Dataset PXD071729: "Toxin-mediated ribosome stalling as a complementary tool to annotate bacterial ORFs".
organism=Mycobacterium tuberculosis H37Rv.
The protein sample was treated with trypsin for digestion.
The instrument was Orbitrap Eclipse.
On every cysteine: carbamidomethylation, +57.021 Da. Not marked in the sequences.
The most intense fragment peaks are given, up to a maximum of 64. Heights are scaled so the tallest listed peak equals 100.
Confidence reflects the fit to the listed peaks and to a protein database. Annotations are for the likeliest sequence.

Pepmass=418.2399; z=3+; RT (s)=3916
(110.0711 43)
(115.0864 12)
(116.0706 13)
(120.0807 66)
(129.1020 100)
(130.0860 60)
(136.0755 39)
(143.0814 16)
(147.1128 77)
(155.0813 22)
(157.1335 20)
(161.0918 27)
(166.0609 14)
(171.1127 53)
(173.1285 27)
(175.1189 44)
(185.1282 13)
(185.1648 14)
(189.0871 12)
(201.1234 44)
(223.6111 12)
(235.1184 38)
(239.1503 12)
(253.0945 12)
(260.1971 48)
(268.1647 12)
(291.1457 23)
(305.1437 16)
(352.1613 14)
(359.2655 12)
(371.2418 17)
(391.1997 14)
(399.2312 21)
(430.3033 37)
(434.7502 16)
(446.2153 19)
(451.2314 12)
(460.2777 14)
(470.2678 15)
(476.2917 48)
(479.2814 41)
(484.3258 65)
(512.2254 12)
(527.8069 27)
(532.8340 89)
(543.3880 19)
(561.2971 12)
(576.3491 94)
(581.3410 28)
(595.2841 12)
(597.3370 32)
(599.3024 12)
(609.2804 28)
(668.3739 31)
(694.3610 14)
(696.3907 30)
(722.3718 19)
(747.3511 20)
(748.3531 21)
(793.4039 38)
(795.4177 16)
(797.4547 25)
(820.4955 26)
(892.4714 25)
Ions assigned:
147.1128  y1 +K
260.1971  y2 +I
359.2655  y3 +V
430.3033  y4 +A
543.3880  y5 +L
820.4955  y7 +NY
479.2814  y8++ +H
527.8069  y9++ +P
129.1020  y1-H2O
130.0860  y1-NH3
171.1127  a2
268.1647  a3
391.1997  int. NYL
446.2153  int. PPHN
512.2254  int. PHNY
609.2804  int. PPHNY
110.0711  immonium H
136.0755  immonium Y
Possible sequences:
1) TPPHNYLAVIK (confidence 99%)
Precursor error: +0.2 ppm
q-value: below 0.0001
Taxon: Mycobacterium tuberculosis
Observed mass: 1251.698 Da
Order not shown by the fragments: T1-P2, N5-Y6